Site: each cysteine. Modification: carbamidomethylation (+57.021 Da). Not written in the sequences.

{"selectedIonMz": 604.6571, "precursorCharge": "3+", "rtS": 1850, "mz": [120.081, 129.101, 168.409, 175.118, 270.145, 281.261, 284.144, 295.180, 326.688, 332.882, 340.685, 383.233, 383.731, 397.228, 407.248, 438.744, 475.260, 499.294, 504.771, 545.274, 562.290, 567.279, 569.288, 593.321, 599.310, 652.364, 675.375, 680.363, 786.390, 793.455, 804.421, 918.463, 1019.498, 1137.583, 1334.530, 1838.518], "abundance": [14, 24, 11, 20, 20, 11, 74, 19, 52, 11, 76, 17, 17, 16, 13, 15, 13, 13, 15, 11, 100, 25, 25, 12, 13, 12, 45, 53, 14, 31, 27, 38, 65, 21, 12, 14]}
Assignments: 175.12 = y1, 284.14 = b4++, 340.69 = b5++, 397.23 = b6++, 407.25 = b3, 438.74 = b7-H2O++, 475.26 = y4, 504.77 = b8++, 545.27 = y5-NH3, 562.29 = y5, 567.28 = b4, 569.29 = b9++, 652.36 = a5, 675.38 = y6, 680.36 = b5, 793.46 = b6, 804.42 = y7, 918.46 = y8, 1019.50 = y9, 1137.58 = b9
Suggested sequence: RIHCLITNEISNSVR (firm, 99%)
Mods: only the fixed ones
Chemical formula: C75H130N26O24S
Theoretical neutral mass: 1810.9472 Da
Matched intensity: 72%
Source protein: glycogenin glucosyltransferase (gyg-2, O45819)
Protein positions: 33-47
Species: Caenorhabditis elegans
Stretches of unproven order: R1-H3, N12-V14

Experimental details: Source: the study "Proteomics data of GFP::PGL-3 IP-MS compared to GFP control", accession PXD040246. Sample source (organism): Caenorhabditis elegans. Experimental condition: material: embryos; treatment: heat stress (26 °C); extract: GFP-Trap immunoprecipitation. Cleaved with trypsin. The mass spectrometer used was Orbitrap Exploris 480, with HCD as the fragmentation method.